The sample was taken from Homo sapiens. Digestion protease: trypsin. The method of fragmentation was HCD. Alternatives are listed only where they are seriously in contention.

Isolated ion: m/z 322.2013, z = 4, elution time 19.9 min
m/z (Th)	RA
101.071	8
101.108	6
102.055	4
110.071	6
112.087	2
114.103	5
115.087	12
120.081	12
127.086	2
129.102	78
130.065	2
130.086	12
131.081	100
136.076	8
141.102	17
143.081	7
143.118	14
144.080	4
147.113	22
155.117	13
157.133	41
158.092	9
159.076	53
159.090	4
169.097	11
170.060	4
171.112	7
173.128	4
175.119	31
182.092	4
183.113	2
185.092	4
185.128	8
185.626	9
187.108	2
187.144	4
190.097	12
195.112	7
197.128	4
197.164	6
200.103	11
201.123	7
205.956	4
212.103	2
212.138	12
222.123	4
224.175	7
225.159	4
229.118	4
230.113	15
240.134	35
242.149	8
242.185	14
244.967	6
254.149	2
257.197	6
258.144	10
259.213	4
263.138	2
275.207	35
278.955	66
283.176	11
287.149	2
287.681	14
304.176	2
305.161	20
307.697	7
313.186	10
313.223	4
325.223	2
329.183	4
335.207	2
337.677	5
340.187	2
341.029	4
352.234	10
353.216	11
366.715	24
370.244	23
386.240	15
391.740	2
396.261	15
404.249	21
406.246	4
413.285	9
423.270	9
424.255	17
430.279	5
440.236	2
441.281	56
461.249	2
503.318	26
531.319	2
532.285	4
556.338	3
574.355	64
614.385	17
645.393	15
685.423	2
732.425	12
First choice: KLQALSAAVEKK
Estimated probability: 99%
Modified residues: none; Formula: C57H104N16O17; Calculated monoisotopic mass: 1284.7765 Da; Mass error: -0.3 ppm; Bond coverage: 10 of 11; Source protein: Dynein regulatory complex subunit 4 (GAS8, O95995); Protein positions: 370-381; Protein's organism: Homo sapiens; Precursor neutral mass: 1284.776 Da
What each peak is: 101.071 imm(Q) | 101.108 a1+ | 102.055 imm(E) | 129.102 y1-H2O+ | 130.086 y1-NH3+ | 147.113 y1+ | 185.626 b3++ | 212.103 int(SAA-H2O) | 212.138 b4-H2O++ | 224.175 b2-H2O+ | 225.159 b2-NH3+ | 230.113 int(SAA) | 242.149 int(AAV) | 242.185 b2+ | 257.197 y2-H2O+ | 275.207 y2+ | 287.681 y5++ | 313.186 int(LQA) | 329.183 int(SAAV) | 352.234 b3-H2O+ | 353.216 b3-NH3+ | 366.715 y7++ | 370.244 b3+ | 386.240 y3-H2O+ | 404.249 y3+ | 413.285 a4+ | 423.270 b4-H2O+ | 424.255 b4-NH3+ | 441.281 b4+ | 503.318 y4+ | 574.355 y5+ | 645.393 y6+ | 732.425 y7+